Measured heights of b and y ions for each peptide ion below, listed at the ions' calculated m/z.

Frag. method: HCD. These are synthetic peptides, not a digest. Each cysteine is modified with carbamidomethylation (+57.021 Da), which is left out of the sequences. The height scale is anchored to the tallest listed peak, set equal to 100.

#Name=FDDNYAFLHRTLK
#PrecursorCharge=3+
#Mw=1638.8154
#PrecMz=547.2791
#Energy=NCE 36
[147.113]=24 <y1>; [260.197]=9 <y2>; [263.103]=28 <b2>; [327.706]=14 <y5++>; [361.245]=10 <y3>
[378.130]=7 <b3>; [384.248]=11 <y6++>; [457.782]=24 <y7++>; [492.173]=6 <b4>; [493.301]=20 <y8++>
[517.346]=40 <y4>; [574.832]=21 <y9++>; [631.854]=14 <y10++>; [654.405]=100 <y5>; [689.367]=24 <y11++>
[746.881]=31 <y12++>; [767.489]=85 <y6>; [914.557]=100 <y7>; [985.594]=77 <y8>; [1148.657]=15 <y9>
[1262.700]=2 <y10>
END

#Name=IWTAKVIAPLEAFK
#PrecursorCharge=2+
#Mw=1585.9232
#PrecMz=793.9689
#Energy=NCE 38
[147.113]=42 <y1>; [294.181]=44 <y2>; [300.171]=71 <b2>; [365.218]=38 <y3>; [401.218]=25 <b3>
[472.255]=5 <b4>; [490.800]=3 <b9++>; [494.261]=24 <y4>; [600.350]=7 <b5>; [607.345]=8 <y5>
[644.387]=2 <y12++>; [699.419]=21 <b6>; [704.398]=100 <y6>; [737.427]=2 <y13++>; [775.435]=49 <y7>
[812.503]=5 <b7>; [883.540]=8 <b8>; [888.519]=37 <y8>; [987.587]=29 <y9>; [1115.682]=10 <y10>
[1186.719]=10 <y11>; [1287.767]=7 <y12>
END

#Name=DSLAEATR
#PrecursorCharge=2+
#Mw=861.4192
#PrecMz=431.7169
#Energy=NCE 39
[175.119]=37 <y1>; [203.066]=16 <b2>; [276.167]=6 <y2>; [316.150]=3 <b3>; [347.204]=33 <y3>
[387.187]=1 <b4>; [476.246]=46 <y4>; [547.283]=100 <y5>; [660.367]=19 <y6>; [747.400]=1 <y7>
END

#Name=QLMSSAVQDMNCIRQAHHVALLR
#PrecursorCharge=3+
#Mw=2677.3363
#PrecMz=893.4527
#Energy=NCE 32
[175.119]=21 <y1>; [242.150]=33 <b2>; [373.190]=12 <b3>; [859.956]=61 <y14++>; [917.470]=31 <y15++>
[981.499]=75 <y16++>; [1031.033]=51 <y17++>; [1066.552]=59 <y18++>; [1110.068]=71 <y19++>; [1153.584]=100 <y20++>
[1219.104]=62 <y21++>; [1275.646]=13 <y22++>
END

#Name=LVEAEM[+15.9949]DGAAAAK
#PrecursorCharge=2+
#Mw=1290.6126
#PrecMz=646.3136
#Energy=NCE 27
[147.113]=9 <y1>; [213.160]=87 <b2>; [218.150]=20 <y2>; [289.187]=16 <y3>; [342.202]=28 <b3>
[360.224]=12 <y4>; [375.676]=4 <y8++>; [413.239]=10 <b4>; [431.261]=3 <y5>; [440.197]=7 <y9++>
[475.716]=7 <y10++>; [488.283]=19 <y6>; [540.237]=26 <y11++>; [542.282]=4 <b5>; [589.772]=16 <y12++>
[603.310]=22 <y7>; [689.317]=2 <b6>; [750.345]=31 <y8>; [861.366]=4 <b8>; [879.388]=37 <y9>
[932.403]=3 <b9>; [950.425]=63 <y10>; [1003.440]=2 <b10>; [1074.477]=3 <b11>; [1079.467]=100 <y11>
[1145.514]=1 <b12>; [1178.536]=4 <y12>
END

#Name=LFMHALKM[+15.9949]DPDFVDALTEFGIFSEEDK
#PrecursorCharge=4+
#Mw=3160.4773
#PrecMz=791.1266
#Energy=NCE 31
[147.113]=47 <y1>; [261.160]=54 <b2>; [262.140]=24 <y2>; [391.182]=24 <y3>; [520.225]=20 <y4>
[529.259]=11 <b4>; [552.272]=9 <b9++>; [600.296]=26 <b5>; [607.257]=55 <y5>; [658.312]=17 <b11++>
[731.846]=17 <b12++>; [754.325]=100 <y6>; [781.381]=25 <b13++>; [838.894]=38 <b14++>; [867.409]=18 <y7>
[874.413]=46 <b15++>; [881.427]=16 <b23+++>; [924.431]=69 <y8>; [924.441]=69 <b24+++>; [981.479]=14 <b17++>
[1071.499]=32 <y9>; [1103.538]=13 <b9>
END

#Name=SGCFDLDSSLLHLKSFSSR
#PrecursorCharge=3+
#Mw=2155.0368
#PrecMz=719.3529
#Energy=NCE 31
[145.061]=8 <b2>; [175.119]=8 <y1>; [262.151]=1 <y2>; [305.091]=58 <b3>; [349.183]=3 <y3>
[452.160]=3 <b4>; [481.264]=12 <y8++>; [496.251]=4 <y4>; [537.806]=7 <y9++>; [567.187]=7 <b5>
[583.283]=18 <y5>; [594.348]=5 <y10++>; [637.864]=11 <y11++>; [680.271]=2 <b6>; [681.380]=48 <y12++>
[711.378]=19 <y6>; [738.894]=72 <y13++>; [795.436]=59 <y14++>; [824.462]=17 <y7>; [852.949]=100 <y15++>
[926.484]=86 <y16++>; [961.521]=23 <y8>; [1006.499]=7 <y17++>; [1035.010]=2 <y18++>; [1074.605]=8 <y9>
[1187.690]=3 <y10>; [1361.754]=2 <y12>
END